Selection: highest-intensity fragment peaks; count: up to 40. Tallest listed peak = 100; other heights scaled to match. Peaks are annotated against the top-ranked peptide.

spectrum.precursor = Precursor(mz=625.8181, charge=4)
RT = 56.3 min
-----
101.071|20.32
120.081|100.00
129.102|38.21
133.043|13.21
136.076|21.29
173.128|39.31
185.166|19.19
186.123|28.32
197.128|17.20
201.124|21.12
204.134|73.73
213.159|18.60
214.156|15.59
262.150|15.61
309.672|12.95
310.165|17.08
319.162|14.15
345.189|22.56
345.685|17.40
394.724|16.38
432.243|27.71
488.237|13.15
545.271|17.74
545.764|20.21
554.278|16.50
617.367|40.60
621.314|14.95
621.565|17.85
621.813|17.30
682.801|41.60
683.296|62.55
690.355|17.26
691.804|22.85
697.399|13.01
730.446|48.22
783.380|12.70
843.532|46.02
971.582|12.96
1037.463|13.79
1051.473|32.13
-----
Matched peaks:
204.134  y2
319.162  y3
432.243  y4
617.367  y5
730.446  y6
843.532  y7
971.582  y8
783.380  y13²⁺
554.278  b10²⁺
691.804  b12²⁺
690.355  b17³⁺
129.102  y1-H2O
186.123  y2-H2O
309.672  b5-H2O²⁺
310.165  b5-NH3²⁺
345.189  b6-H2O²⁺
345.685  b6-NH3²⁺
394.724  b7-H2O²⁺
545.271  b10-H2O²⁺
545.764  b10-NH3²⁺
682.801  b12-H2O²⁺
683.296  b12-NH3²⁺
101.071  a1
214.156  a2
621.314  precursor-H2O⁴⁺
621.565  precursor-NH3⁴⁺
120.081  Imm-F
133.043  Imm-C(cam)
621.813  precursor-NH3⁴⁺ iso1
First choice: QLKEHAVEGDC(cam)DFQLLK(cam)LDGK
Match confidence: 0.90
Modifications: carbamidomethylation on C11 and carbamidomethylation on K17
Elemental formula: C108H174N30O36S
Precursor error: +0.2 ppm
Bond coverage: 10 of 20
Neutral mass: 2499.243 Da
Order taken from the database: Q1-E8, G9-D10, C11-D12, G20-K21

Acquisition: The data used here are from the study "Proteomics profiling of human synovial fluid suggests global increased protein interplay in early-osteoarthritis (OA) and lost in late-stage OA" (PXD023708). Sample species: Homo sapiens. Recorded for this sample: material: synovial fluid; clinical group: knee osteoarthritis. The sample was digested using trypsin. The mass spectrometer used was Q Exactive HF-X, with HCD as the fragmentation method.